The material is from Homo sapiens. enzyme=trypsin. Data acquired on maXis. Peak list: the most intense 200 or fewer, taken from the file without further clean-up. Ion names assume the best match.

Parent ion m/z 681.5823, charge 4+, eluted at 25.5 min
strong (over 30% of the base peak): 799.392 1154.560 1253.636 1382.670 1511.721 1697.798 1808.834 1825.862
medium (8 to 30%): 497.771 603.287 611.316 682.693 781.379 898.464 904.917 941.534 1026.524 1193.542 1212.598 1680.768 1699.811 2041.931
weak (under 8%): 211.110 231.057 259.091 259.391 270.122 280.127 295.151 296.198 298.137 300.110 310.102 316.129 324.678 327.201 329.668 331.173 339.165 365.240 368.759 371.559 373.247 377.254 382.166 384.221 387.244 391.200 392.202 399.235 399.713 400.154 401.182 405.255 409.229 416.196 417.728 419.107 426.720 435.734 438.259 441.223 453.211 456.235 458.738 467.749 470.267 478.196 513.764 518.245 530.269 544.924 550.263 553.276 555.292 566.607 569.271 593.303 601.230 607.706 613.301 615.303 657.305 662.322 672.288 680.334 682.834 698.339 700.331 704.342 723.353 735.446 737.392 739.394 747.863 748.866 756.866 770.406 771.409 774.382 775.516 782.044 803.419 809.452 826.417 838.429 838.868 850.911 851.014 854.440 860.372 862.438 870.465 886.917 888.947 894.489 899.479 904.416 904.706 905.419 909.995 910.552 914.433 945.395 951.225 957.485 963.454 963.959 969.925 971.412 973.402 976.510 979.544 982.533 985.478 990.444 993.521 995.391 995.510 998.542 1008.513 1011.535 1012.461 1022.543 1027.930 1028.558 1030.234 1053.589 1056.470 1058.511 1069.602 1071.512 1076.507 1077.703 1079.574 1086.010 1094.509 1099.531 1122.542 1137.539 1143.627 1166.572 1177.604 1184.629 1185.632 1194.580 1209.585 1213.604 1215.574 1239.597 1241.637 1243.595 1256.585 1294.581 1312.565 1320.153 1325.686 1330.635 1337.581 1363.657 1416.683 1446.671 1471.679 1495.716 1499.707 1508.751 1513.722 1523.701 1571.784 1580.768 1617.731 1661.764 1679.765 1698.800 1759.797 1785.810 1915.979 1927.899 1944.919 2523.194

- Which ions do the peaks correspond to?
  - internal-EE, 259.091
- y2-NH3, 295.151
- internal-WE, 316.129
- b7-H2O^2, 391.200
- b3, 399.235
- b8-NH3^2, 441.223
- y4, 456.235
- y8^2, 497.771
- b9^2, 513.764
- y5, 555.292
- y13^3, 566.607
- y9-NH3^2, 569.271
- b5-H2O, 593.303
- b5, 611.316
- b11-H2O^2, 662.322
- b6, 698.339
- y12-NH3^2, 747.863
- b7-H2O, 781.379
- b7, 799.392
- y7, 838.429
- a8, 870.465
- b8, 898.464
- y14-H2O^2, 904.416
- y14-NH3^2, 904.917
- y14-NH3^2 isotope, 905.419
- y8-H2O, 976.510
- b9-H2O, 1008.513
- b9, 1026.524
- b17-NH3^2, 1076.507
- y9-NH3, 1137.539
- y9, 1154.560
- b10-H2O, 1194.580
- b10, 1212.598
- b10 isotope, 1213.604
- y10, 1253.636
- y11, 1382.670
- y12, 1511.721
- y13-H2O, 1679.765
- y13-NH3, 1680.768
- y13, 1697.798
- y13 isotope, 1698.800
- y14-NH3, 1808.834
- y14, 1825.862

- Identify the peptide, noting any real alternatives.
  EIRPN[+0.9840]STVQWEEVC[+57.0215]RPWVSGHR
Chance of being right: 95%

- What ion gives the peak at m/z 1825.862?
  The signal at m/z 1825.862 corresponds to y14, namely the last 14 residues (QWEEVCRPWVSGHR), charge 1+.

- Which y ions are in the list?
  y4, y5, y7, y8, y9, y10, y11, y12, y13 and y14.

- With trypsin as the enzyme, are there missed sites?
  No missed cleavages.

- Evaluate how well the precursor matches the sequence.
  The error is -1.2 ppm, given a calculated m/z of 681.5831.